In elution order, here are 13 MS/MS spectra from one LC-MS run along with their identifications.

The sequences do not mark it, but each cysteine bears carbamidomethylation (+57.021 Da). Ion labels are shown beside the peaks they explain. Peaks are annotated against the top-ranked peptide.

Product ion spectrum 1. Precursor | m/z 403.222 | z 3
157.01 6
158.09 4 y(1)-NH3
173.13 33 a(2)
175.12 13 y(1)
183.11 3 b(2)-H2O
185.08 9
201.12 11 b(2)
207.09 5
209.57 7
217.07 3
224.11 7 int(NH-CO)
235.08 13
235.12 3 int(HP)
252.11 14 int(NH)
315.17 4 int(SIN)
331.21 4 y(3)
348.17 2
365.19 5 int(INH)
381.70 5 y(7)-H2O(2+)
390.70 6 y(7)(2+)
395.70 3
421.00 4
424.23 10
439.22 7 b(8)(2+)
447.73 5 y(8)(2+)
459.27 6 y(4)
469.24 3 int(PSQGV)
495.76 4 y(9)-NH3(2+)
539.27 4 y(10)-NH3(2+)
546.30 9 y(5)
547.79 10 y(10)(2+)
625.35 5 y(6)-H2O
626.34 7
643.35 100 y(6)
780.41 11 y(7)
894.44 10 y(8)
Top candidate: LSINHPSQGVR (prob. 99%)
Theoretical neutral mass: 1206.6469 Da | Intensity explained: 80% | Measured neutral mass: 1206.644 Da

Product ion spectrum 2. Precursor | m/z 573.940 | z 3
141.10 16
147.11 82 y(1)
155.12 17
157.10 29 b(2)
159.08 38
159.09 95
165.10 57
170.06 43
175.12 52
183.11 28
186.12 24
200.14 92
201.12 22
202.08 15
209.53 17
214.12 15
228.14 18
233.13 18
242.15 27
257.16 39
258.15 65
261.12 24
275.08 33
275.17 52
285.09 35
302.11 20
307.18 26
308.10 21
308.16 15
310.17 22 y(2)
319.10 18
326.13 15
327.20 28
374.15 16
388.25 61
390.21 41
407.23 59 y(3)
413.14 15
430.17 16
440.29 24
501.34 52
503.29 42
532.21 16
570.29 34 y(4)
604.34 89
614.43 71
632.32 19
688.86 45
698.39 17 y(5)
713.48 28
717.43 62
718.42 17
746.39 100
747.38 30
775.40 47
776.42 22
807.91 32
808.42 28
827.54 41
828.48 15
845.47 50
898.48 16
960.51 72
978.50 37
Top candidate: GVFCNDESIKYPYK (prob. 90%)
Theoretical neutral mass: 1718.7974 Da | Intensity explained: 10% | Measured neutral mass: 1718.798 Da
Looks chimeric with: WDQLTLSQR (2+), giving y(1) = 175.12, b(2) = 302.11, y(3) = 390.21, y(4) = 503.29, y(5) = 604.34, y(8) = 960.51

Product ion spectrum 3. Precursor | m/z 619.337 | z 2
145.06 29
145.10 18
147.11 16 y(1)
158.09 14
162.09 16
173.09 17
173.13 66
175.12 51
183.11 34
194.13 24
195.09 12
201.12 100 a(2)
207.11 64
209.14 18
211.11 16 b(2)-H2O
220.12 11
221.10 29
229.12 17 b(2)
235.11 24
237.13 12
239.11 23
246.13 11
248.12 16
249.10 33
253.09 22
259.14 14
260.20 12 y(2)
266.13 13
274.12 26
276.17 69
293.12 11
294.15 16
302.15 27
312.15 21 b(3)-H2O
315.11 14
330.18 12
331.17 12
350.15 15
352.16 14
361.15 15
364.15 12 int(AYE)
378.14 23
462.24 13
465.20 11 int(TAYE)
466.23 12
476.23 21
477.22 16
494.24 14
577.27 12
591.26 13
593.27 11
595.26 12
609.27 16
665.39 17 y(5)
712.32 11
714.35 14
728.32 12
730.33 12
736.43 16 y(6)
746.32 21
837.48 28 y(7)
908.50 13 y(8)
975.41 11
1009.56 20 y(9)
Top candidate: EVTATAYEIIK (prob. 99%)
Theoretical neutral mass: 1236.6602 Da | Intensity explained: 22% | Measured neutral mass: 1236.659 Da

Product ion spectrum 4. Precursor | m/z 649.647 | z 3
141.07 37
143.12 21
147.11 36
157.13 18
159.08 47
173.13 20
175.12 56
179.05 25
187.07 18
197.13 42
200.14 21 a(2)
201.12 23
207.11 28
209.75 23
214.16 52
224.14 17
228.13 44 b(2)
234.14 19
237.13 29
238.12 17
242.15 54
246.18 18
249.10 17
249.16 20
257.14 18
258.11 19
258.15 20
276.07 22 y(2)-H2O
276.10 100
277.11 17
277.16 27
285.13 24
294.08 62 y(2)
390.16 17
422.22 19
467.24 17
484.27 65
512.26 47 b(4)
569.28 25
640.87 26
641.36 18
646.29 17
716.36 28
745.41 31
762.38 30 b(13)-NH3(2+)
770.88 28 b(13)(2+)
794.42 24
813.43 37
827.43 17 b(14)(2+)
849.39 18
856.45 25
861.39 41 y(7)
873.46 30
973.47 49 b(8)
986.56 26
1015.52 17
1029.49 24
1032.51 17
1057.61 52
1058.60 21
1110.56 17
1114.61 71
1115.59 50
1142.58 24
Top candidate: LNFHPSYNINRPSICD (prob. 90%)
Theoretical neutral mass: 1945.9105 Da | Intensity explained: 19% | Measured neutral mass: 1945.919 Da

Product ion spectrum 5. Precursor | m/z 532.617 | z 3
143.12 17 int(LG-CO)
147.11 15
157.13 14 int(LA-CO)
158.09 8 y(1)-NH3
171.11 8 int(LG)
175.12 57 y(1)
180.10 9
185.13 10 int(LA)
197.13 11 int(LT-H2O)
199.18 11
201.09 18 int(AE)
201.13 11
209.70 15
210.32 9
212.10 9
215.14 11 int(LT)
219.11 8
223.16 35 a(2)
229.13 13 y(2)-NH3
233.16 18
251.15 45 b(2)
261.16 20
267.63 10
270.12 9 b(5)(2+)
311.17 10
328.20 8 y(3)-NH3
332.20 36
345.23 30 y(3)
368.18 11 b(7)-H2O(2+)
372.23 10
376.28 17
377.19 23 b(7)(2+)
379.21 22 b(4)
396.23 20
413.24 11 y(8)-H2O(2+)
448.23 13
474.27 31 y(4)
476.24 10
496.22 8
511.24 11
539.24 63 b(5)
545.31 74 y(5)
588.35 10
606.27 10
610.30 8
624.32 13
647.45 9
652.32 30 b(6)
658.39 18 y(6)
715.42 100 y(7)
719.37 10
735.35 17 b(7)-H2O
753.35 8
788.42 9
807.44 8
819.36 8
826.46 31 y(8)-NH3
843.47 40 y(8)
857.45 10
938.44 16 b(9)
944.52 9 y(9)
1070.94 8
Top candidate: HLGACLTQGLAEVAR (prob. 99%)
Theoretical neutral mass: 1594.8250 Da | Intensity explained: 67% | Measured neutral mass: 1594.829 Da

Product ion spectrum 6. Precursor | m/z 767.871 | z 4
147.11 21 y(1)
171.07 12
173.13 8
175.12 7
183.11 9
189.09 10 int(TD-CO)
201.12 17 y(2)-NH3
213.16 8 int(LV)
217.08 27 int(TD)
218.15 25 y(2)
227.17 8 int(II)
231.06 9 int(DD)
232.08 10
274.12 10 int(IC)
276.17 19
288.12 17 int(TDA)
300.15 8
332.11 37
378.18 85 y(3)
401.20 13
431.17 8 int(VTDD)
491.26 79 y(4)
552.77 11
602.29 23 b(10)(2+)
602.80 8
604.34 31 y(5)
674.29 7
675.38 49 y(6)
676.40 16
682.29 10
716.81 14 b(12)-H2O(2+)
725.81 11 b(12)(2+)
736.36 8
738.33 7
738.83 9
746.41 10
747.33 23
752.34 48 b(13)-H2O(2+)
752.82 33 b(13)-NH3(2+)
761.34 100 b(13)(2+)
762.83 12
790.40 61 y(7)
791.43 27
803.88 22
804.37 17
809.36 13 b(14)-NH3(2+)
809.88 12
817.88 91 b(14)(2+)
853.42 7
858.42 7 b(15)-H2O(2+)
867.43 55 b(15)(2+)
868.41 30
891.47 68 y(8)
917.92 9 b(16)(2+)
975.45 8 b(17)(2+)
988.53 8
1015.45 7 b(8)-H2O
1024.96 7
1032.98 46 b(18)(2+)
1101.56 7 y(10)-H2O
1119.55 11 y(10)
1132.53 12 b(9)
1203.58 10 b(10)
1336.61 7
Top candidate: LKENNHCHVACSALVTDDLTDAIICAK (prob. 99%)
Theoretical neutral mass: 3067.4525 Da | Intensity explained: 73% | Measured neutral mass: 3067.455 Da

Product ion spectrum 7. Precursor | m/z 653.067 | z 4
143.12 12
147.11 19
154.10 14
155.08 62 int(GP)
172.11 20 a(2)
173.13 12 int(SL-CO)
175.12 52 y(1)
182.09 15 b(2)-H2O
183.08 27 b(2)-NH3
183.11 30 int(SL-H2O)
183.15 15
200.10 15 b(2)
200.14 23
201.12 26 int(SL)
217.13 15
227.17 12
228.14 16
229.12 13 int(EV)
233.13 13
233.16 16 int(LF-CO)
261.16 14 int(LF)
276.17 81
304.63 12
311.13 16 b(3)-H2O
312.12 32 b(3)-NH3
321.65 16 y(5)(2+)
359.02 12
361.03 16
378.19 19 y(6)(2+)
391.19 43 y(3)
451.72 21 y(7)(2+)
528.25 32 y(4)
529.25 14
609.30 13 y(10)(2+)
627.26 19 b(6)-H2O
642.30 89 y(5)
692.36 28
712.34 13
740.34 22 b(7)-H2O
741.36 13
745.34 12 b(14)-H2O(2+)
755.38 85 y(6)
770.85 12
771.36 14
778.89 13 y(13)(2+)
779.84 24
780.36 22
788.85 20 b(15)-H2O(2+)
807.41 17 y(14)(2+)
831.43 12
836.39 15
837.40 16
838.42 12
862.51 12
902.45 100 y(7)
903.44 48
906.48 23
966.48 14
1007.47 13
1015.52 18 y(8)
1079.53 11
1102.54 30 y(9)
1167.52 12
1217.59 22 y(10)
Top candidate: QAEVCGIHTGPLEDSLFLNHSER (prob. 99%)
Theoretical neutral mass: 2608.2340 Da | Intensity explained: 62% | Measured neutral mass: 2608.239 Da

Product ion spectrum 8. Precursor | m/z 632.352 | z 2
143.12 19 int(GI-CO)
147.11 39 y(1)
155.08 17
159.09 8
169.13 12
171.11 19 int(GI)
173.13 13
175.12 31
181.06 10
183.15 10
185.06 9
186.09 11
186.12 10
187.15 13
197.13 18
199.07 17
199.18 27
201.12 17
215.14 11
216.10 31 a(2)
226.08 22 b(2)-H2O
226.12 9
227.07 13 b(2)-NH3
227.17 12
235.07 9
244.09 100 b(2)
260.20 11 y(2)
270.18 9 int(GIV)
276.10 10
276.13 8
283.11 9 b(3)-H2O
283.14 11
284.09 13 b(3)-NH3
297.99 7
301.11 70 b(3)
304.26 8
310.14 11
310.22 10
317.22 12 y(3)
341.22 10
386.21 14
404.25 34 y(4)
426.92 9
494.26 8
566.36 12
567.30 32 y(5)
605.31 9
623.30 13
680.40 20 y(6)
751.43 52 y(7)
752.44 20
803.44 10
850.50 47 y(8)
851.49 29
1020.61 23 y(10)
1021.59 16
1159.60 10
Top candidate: NEGIVALYSGLK (prob. 99%)
Theoretical neutral mass: 1262.6871 Da | Intensity explained: 54% | Measured neutral mass: 1262.689 Da

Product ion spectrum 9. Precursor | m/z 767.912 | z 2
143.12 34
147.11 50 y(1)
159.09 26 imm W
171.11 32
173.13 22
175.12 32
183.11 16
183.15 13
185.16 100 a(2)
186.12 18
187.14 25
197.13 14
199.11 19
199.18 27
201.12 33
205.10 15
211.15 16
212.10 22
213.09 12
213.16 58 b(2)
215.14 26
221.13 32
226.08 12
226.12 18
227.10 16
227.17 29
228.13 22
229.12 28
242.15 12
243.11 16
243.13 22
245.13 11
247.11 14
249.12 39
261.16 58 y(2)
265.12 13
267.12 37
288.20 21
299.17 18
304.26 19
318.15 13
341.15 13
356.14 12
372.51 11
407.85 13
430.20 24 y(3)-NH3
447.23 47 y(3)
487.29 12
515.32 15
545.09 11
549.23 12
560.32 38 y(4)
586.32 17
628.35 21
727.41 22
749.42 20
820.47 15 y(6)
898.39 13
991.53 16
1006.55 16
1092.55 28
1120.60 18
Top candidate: VLENQMFIIWNK (prob. 98%)
Theoretical neutral mass: 1533.8014 Da | Intensity explained: 29% | Measured neutral mass: 1533.809 Da

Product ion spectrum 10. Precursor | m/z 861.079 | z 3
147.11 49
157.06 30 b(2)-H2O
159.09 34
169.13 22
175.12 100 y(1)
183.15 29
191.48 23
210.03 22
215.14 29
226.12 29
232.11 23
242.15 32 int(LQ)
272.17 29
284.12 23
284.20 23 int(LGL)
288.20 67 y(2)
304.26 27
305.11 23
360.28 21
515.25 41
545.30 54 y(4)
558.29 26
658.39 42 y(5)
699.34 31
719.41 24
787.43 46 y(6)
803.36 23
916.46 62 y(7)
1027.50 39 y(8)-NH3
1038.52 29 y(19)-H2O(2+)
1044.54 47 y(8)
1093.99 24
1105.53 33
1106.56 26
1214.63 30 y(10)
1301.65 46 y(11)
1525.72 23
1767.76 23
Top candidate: SSEPSGSLGLSDYSGLQEELQELR (prob. 90%)
Theoretical neutral mass: 2580.2191 Da | Intensity explained: 50% | Measured neutral mass: 2580.215 Da

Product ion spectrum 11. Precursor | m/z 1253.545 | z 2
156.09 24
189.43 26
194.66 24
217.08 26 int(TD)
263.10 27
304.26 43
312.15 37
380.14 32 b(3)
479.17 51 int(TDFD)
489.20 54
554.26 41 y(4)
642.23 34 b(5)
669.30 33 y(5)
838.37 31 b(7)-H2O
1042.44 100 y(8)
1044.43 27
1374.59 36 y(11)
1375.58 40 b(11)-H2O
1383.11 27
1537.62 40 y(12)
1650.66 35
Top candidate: YTDFDTLIYTCAPEFDFMEK (prob. 90%)
Theoretical neutral mass: 2505.0756 Da | Intensity explained: 59% | Measured neutral mass: 2505.075 Da

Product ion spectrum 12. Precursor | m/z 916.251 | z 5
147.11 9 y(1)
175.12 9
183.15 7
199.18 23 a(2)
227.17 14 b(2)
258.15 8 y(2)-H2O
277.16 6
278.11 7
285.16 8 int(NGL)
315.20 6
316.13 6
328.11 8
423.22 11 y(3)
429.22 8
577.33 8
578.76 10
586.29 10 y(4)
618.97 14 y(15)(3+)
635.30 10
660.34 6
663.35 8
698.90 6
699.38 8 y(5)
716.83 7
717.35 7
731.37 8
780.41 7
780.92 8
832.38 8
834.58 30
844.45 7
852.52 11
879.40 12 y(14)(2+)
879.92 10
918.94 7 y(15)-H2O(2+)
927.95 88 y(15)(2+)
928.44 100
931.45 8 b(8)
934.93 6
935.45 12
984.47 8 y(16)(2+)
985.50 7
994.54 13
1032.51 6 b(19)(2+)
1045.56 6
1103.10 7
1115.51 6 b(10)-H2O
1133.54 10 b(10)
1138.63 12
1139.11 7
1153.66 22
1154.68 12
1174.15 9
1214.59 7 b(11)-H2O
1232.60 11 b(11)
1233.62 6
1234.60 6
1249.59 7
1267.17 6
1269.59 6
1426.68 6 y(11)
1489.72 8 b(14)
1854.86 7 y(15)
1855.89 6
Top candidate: LIMYSAHDTTVSGLQM[Oxidation]ALDVYNGLLPPYASCHLTELYFEK (prob. 90%)
Theoretical neutral mass: 4576.2004 Da | Intensity explained: 39% | Measured neutral mass: 4576.219 Da

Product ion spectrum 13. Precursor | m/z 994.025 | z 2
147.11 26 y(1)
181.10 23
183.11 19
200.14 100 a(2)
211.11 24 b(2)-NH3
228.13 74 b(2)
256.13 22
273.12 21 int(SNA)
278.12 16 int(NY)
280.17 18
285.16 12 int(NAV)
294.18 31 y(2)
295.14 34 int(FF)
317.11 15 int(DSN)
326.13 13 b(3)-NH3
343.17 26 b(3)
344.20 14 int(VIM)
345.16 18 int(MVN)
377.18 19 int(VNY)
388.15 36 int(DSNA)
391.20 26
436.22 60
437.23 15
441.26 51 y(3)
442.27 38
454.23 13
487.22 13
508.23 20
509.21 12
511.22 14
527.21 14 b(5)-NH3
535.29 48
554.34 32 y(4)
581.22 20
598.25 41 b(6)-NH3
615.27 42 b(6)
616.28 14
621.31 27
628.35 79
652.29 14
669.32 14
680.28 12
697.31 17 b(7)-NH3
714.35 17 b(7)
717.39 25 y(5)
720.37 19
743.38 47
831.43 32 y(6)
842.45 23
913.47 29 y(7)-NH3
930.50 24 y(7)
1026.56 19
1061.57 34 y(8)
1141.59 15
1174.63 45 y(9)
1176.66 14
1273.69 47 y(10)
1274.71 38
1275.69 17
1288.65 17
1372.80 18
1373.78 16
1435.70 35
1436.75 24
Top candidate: NLDSNAVVIMVNYIFFK (prob. 99%)
Theoretical neutral mass: 1986.0285 Da | Intensity explained: 53% | Measured neutral mass: 1986.035 Da

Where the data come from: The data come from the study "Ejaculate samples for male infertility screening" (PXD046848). Biological source: Homo sapiens. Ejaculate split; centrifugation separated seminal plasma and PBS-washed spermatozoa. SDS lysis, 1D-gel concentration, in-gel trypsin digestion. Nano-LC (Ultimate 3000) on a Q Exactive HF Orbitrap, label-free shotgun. Proteins were subjected to digestion with trypsin. Data were collected on Q Exactive HF.